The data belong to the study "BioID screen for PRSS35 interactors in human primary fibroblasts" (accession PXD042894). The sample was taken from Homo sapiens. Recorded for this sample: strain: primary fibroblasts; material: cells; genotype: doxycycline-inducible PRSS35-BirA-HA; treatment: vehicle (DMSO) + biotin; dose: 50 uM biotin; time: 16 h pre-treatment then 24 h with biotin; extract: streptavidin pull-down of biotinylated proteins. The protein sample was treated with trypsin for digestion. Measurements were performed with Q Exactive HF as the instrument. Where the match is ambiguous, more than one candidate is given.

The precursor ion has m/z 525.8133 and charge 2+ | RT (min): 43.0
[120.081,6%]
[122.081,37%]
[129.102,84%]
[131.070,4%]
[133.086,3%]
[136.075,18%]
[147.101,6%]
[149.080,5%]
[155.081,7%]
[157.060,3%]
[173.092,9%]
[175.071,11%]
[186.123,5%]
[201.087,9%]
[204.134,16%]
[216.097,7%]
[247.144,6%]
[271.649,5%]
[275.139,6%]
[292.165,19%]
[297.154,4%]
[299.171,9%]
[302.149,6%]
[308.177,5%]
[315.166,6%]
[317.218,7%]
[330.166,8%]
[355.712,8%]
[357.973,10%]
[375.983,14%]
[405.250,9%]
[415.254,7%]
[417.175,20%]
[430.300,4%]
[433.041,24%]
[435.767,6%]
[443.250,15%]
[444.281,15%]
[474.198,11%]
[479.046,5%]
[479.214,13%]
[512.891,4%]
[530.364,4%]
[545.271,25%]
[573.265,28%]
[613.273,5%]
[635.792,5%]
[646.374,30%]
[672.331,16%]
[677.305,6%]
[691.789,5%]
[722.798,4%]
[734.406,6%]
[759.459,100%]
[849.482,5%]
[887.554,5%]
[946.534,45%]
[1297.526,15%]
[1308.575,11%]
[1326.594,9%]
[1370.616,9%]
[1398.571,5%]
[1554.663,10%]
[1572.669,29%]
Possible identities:
1) YKITDIIGK [0.99]
PTMs: none
Precursor mass error: -0.0 ppm
Backbone bonds with an ion: 6 of 8
Protein: Acetyl-CoA carboxylase 1 (ACACA, Q13085)
Position in protein: 1780-1788
Protein's organism: Homo sapiens
Precursor neutral mass: 1049.612 Da
Residues whose order the peaks leave open: T4-D5, G8-K9
Fragment matches: 204.13 = y2 | 317.22 = y3 | 430.30 = y4 | 646.37 = y6 | 759.46 = y7 | 887.55 = y8 | 444.28 = y8²⁺ | 292.17 = b2 | 405.25 = b3 | 734.41 = b6 | 129.10 = y1-H2O | 186.12 = y2-H2O | 435.77 = y8-NH3²⁺ | 275.14 = b2-NH3 | 330.17 = internal-ITD | 443.25 = internal-ITDI | 136.08 = imm Y